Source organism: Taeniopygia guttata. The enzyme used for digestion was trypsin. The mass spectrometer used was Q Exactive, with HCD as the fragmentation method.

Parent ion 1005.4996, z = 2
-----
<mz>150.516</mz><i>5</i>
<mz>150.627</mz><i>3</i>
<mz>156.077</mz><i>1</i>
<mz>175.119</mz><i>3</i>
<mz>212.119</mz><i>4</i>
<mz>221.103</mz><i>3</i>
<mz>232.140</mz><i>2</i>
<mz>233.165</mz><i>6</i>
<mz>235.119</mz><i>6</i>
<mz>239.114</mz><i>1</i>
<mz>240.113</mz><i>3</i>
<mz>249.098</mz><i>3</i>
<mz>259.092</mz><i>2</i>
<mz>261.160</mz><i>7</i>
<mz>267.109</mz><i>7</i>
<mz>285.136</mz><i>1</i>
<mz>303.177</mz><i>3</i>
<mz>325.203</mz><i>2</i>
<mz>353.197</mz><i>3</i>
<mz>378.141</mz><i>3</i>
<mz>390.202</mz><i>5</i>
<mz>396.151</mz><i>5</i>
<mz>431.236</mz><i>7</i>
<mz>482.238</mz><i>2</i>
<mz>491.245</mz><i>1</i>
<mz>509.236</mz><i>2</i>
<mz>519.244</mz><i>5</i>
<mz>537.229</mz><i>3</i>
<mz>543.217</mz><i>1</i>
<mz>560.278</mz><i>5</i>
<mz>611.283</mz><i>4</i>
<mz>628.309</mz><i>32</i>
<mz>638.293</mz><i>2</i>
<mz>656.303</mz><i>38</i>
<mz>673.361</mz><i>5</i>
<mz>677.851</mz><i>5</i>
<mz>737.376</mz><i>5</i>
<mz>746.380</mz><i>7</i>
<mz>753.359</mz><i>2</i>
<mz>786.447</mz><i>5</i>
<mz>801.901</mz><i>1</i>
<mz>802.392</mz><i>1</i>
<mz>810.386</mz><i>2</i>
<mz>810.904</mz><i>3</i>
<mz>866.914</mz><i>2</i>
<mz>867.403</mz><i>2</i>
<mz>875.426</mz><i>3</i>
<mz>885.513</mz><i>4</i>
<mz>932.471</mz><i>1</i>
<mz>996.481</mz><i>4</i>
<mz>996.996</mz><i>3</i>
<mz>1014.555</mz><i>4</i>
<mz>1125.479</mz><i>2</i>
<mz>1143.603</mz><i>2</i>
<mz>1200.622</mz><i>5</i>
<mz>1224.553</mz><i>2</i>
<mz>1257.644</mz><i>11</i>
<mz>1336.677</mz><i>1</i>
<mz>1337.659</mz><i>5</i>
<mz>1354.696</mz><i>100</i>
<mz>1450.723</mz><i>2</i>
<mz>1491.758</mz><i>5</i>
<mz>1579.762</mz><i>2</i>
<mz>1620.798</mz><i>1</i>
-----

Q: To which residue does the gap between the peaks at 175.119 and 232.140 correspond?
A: Between the peaks lies a gap of 57.021, matching glycine (G), for which the residue mass is 57.021.

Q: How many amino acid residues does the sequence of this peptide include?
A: 18 residues.

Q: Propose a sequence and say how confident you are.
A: FLEEHPGGEEVLLEQAGR
Est. probability: 99%

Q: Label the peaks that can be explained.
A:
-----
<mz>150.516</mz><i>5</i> ?
<mz>150.627</mz><i>3</i> ?
<mz>156.077</mz><i>1</i> ?
<mz>175.119</mz><i>3</i> y1
<mz>212.119</mz><i>4</i> ?
<mz>221.103</mz><i>3</i> ?
<mz>232.140</mz><i>2</i> y2
<mz>233.165</mz><i>6</i> a2
<mz>235.119</mz><i>6</i> HP internal
<mz>239.114</mz><i>1</i> EH-CO internal
<mz>240.113</mz><i>3</i> ?
<mz>249.098</mz><i>3</i> EH-H2O internal
<mz>259.092</mz><i>2</i> EE internal
<mz>261.160</mz><i>7</i> b2
<mz>267.109</mz><i>7</i> EH internal
<mz>285.136</mz><i>1</i> ?
<mz>303.177</mz><i>3</i> y3
<mz>325.203</mz><i>2</i> ?
<mz>353.197</mz><i>3</i> ?
<mz>378.141</mz><i>3</i> EEH-H2O internal
<mz>390.202</mz><i>5</i> b3
<mz>396.151</mz><i>5</i> EEH internal
<mz>431.236</mz><i>7</i> y4
<mz>482.238</mz><i>2</i> ?
<mz>491.245</mz><i>1</i> ?
<mz>509.236</mz><i>2</i> LEEH internal
<mz>519.244</mz><i>5</i> b4
<mz>537.229</mz><i>3</i> ?
<mz>543.217</mz><i>1</i> ?
<mz>560.278</mz><i>5</i> y5
<mz>611.283</mz><i>4</i> ?
<mz>628.309</mz><i>32</i> a5
<mz>638.293</mz><i>2</i> b5-H2O
<mz>656.303</mz><i>38</i> b5
<mz>673.361</mz><i>5</i> y6
<mz>677.851</mz><i>5</i> y13²⁺
<mz>737.376</mz><i>5</i> y14-H2O²⁺
<mz>746.380</mz><i>7</i> y14²⁺
<mz>753.359</mz><i>2</i> b6
<mz>786.447</mz><i>5</i> y7
<mz>801.901</mz><i>1</i> y15-H2O²⁺
<mz>802.392</mz><i>1</i> y15-NH3²⁺
<mz>810.386</mz><i>2</i> b7
<mz>810.904</mz><i>3</i> y15²⁺
<mz>866.914</mz><i>2</i> y16-NH3²⁺
<mz>867.403</mz><i>2</i> b8
<mz>875.426</mz><i>3</i> y16²⁺
<mz>885.513</mz><i>4</i> y8
<mz>932.471</mz><i>1</i> ?
<mz>996.481</mz><i>4</i> ?
<mz>996.996</mz><i>3</i> ?
<mz>1014.555</mz><i>4</i> y9
<mz>1125.479</mz><i>2</i> b10
<mz>1143.603</mz><i>2</i> y10
<mz>1200.622</mz><i>5</i> y11
<mz>1224.553</mz><i>2</i> b11
<mz>1257.644</mz><i>11</i> y12
<mz>1336.677</mz><i>1</i> y13-H2O
<mz>1337.659</mz><i>5</i> ?
<mz>1354.696</mz><i>100</i> y13
<mz>1450.723</mz><i>2</i> b13
<mz>1491.758</mz><i>5</i> y14
<mz>1579.762</mz><i>2</i> b14
<mz>1620.798</mz><i>1</i> y15
-----

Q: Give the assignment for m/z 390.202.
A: m/z 390.202 is b3: the first 3 residues (FLE), charge 1+.